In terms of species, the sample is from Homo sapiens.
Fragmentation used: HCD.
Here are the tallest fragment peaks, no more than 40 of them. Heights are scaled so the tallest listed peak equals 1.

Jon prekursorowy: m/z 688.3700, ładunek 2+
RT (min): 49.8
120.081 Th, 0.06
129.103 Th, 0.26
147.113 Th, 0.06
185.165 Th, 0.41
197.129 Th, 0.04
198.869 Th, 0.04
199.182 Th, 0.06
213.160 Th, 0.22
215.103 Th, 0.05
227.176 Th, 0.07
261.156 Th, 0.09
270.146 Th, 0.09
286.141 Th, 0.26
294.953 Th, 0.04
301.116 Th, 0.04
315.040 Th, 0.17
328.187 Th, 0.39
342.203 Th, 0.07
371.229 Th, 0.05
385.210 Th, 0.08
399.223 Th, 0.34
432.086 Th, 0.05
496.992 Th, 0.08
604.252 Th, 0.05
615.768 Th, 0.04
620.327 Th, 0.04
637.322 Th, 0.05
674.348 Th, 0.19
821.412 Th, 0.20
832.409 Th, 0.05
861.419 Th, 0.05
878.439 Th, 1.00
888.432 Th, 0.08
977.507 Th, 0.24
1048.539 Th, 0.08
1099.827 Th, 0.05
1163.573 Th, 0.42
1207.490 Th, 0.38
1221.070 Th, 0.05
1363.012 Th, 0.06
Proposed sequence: IVDAVGFGDQINK, secure, 99%
Chemical formula: C61H98N16O20; Theoretical neutral mass: 1374.7143 Da; Precursor error: +8.1 ppm; Bond coverage: 8 of 12; From protein: Septin-8 (SEPTIN8, Q92599); Protein positions: 101-113; Measured neutral mass: 1374.725 Da; Residues the ladder does not order: I1-V2, G8-I11
What each peak is:
120.081  F immonium
129.103  y1-H2O
147.113  y1
185.165  a2
213.160  b2
215.103  internal-VD
261.156  y2
286.141  internal-VDA
301.116  internal-GDQ
328.187  b3
371.229  a4
385.210  internal-VDAV
399.223  b4
674.348  y6
821.412  y7
861.419  y8-NH3
878.439  y8
977.507  y9
1048.539  y10
1163.573  y11